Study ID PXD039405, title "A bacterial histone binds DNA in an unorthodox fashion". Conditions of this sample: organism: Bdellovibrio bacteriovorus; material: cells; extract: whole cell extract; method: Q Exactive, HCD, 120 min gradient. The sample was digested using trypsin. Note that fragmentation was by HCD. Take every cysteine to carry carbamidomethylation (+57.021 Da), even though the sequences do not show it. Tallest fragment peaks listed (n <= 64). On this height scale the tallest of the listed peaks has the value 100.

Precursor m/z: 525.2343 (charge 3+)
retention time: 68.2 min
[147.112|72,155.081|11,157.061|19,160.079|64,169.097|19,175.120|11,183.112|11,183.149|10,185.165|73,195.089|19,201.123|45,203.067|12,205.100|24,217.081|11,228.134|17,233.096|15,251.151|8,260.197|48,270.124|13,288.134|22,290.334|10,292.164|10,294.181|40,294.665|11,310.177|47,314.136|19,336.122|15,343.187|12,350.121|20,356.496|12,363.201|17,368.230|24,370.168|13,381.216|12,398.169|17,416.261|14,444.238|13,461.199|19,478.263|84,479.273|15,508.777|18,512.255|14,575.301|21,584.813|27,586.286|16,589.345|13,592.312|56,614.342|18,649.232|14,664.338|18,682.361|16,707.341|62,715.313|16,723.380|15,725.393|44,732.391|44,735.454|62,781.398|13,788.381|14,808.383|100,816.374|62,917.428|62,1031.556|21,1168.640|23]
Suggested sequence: STM(+15.99)MAEVTDNPAYK
Assignment confidence: 0.75
Alternative assignments: STMM(+15.99)AEVTDNPAYK (confidence 0.20)
The site of the modification is ambiguous.
Observed mass: 1572.681 Da
Fragment ions (top candidate):
m/z 147.112: y(1)
m/z 310.177: y(2)
m/z 381.216: y(3)
m/z 478.263: y(4)
m/z 592.312: y(5)
m/z 707.341: y(6)
m/z 808.383: y(7)
m/z 336.122: b(3)
m/z 292.164: y(2)-H2O
m/z 363.201: y(3)-H2O
m/z 649.232: b(6)-H2O
m/z 350.121: M(+15.99)MA internal
m/z 398.169: DNPA internal